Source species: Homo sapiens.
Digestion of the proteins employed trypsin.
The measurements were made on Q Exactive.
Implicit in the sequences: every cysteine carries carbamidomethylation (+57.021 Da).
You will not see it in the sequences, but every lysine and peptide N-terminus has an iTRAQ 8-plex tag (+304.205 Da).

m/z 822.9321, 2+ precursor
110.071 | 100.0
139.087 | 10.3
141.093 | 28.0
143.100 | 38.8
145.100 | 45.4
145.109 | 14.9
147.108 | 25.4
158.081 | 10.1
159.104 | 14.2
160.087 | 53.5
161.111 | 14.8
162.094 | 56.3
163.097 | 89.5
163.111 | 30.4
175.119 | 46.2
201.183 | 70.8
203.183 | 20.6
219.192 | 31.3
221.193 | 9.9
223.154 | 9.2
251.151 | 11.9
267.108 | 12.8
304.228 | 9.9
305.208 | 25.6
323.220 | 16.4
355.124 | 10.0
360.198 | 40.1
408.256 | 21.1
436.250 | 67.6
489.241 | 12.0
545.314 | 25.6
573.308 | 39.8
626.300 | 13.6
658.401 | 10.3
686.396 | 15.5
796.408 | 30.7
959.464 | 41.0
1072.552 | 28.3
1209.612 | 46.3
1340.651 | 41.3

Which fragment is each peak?
175.119 -> y1, 360.198 -> y3, 489.241 -> y4, 626.300 -> y5, 796.408 -> y7, 959.464 -> y8, 1072.552 -> y9, 1209.612 -> y10, 436.250 -> b1, 573.308 -> b2, 686.396 -> b3, 408.256 -> a1, 545.314 -> a2, 658.401 -> a3, 223.154 -> internal HL-CO, 251.151 -> internal HL, 267.108 -> internal HE, 110.071 -> immonium H

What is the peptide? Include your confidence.
MHLYGLHEGQR [firm, 99%]

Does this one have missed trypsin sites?
No missed sites.

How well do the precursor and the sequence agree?
The mass error is -0.8 ppm, as the calculated m/z is 822.9327.

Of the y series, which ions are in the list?
y1, y3, y4, y5, y7, y8, y9 and y10.